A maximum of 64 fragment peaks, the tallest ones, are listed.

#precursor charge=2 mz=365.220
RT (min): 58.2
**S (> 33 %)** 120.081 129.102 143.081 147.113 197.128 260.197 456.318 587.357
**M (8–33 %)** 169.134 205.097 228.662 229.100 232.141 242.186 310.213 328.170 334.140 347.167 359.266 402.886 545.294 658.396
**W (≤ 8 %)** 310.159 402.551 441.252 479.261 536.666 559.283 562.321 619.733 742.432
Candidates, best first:
1. AAMPVLK (prob. 0.99)
Mods: none | Formula: C33H60N8O8S | Monoisotopic mass: 728.4255 Da | Share of listed intensity explained: 69% | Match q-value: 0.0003 | Taxon: Homo sapiens | Observed mass: 728.425 Da
Peak labels:
129.102 y1-18
143.081 b2
147.113 y1
169.134 PV-28 internal
197.128 PV internal
228.662 y4^2+
229.100 MP internal
242.186 y2-18
260.197 y2
310.213 PVL internal
328.170 MPV internal
359.266 y3
441.252 MPVL internal
456.318 y4
587.357 y5
658.396 y6

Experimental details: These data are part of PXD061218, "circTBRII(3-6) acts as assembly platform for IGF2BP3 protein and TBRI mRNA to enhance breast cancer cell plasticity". The analysed material came from Homo sapiens. The proteins had been digested by trypsin. These are HCD spectra acquired on Orbitrap Exploris 480.